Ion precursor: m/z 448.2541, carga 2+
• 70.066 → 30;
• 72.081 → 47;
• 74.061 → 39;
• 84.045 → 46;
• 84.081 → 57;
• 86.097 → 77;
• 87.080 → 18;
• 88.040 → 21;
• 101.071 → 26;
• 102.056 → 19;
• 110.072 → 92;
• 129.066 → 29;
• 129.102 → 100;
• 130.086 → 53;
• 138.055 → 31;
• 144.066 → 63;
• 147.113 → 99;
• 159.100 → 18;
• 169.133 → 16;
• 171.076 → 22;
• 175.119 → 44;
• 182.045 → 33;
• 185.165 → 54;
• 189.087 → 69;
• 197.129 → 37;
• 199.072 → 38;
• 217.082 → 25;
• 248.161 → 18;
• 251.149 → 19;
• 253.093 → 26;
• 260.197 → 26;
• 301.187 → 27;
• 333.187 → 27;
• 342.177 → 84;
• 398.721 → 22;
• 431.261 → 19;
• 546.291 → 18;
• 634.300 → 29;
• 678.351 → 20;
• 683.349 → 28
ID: VLHDVGQK (99%)
Mods: none
Share of listed intensity explained: 54%
Bond coverage: 5 of 7
Source protein: C-1-tetrahydrofolate synthase, cytoplasmic (dao-3, Q21285)
Species: Caenorhabditis elegans
Precursor neutral mass: 894.494 Da
Explained peaks: {"72.081": "V immonium", "84.045": "Q-NH3 immonium", "84.081": "K-NH3 immonium", "86.097": "L/I immonium", "88.040": "D immonium", "101.071": "Q immonium", "110.072": "H immonium", "129.102": "y1-H2O", "130.086": "y1-NH3", "147.113": "y1", "185.165": "a2", "342.177": "y6++", "398.721": "y7++", "431.261": "y4", "546.291": "y5", "683.349": "y6"}

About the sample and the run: The study covers Caenorhabditis elegans and Homo sapiens. Protein digestion was performed with trypsin. The peptide ions were fragmented by HCD; the mass spectrometer was Q Exactive HF.